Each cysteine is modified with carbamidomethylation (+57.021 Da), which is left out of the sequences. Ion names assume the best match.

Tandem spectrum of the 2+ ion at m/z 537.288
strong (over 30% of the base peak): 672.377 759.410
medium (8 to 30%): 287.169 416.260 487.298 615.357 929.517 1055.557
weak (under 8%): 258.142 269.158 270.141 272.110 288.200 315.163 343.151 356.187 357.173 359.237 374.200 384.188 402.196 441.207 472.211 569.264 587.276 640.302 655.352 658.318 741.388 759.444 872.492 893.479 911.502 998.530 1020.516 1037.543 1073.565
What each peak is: 288.200 is y2, 359.237 is y3, 416.260 is y4, 487.298 is y5, 615.357 is y6, 672.377 is y7, 759.410 is y8, 872.492 is y9, 929.517 is y10, 315.163 is b4, 402.196 is b5, 587.276 is b7, 658.318 is b8, 655.352 is y7-NH3, 741.388 is y8-H2O, 911.502 is y10-H2O, 998.530 is y11-H2O, 384.188 is b5-H2O, 441.207 is b6-H2O, 569.264 is b7-H2O, 640.302 is b8-H2O, 287.169 is a4, 374.200 is a5, 1073.565 is precursor, 258.142 is internal SGL
Peptide call: GSGLSGQAGAIR
Probability correct: 0.99
Close rivals: none
Mods: none
Formula: C43H76N16O16
Backbone bonds with an ion: 9 of 11
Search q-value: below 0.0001
Source protein: Small ribosomal subunit protein uS9 (rpsI, B8H554)
Taxon: Caulobacter vibrioides
Neutral mass: 1072.561 Da
Peptide ends: one end was not made by the enzyme

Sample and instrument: Source species: Caulobacter vibrioides NA1000. The digestion used trypsin. The mass spectrometer used for acquisition was timsTOF Pro.